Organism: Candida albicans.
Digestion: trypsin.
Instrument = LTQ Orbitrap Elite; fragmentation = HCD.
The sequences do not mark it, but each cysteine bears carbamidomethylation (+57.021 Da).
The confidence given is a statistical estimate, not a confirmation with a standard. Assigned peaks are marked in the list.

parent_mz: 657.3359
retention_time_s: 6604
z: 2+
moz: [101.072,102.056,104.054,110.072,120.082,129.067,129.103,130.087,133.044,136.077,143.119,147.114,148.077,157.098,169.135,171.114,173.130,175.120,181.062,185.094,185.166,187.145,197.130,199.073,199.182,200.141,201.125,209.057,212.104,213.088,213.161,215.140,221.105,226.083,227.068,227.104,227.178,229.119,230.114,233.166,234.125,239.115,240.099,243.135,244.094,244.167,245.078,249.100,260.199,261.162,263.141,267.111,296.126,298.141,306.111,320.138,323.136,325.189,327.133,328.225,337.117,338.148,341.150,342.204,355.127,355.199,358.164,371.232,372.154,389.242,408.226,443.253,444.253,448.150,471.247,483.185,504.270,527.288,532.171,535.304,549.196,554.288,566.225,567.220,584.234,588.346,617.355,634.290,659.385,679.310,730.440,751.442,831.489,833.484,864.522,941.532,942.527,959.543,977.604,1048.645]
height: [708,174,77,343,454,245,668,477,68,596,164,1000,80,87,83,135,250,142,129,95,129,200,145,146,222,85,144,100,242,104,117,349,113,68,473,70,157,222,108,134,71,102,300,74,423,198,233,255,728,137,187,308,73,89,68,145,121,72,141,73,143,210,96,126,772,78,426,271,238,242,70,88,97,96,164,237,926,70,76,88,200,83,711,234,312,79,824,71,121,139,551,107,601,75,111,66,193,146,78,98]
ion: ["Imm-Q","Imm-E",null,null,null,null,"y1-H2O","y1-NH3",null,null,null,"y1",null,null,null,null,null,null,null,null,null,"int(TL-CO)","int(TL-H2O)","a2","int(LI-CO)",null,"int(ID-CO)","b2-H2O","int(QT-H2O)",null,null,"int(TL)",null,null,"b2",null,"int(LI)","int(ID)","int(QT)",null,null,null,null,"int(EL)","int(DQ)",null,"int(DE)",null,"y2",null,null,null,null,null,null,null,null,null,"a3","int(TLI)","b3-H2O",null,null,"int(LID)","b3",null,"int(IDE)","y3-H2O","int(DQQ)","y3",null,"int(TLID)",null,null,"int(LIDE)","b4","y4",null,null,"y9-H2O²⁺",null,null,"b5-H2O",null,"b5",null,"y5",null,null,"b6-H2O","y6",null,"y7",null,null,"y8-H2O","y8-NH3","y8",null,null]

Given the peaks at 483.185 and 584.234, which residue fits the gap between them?
A residue mass of 101.048, that of threonine (T), matches the observed gap of 101.049.

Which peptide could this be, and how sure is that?
[Gln->pyro-Glu]-QDQQTLIDELK - 99%

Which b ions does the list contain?
b2, b3, b4 and b5.

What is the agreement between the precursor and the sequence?
theoretical_mz=657.3328; error=+4.7 ppm.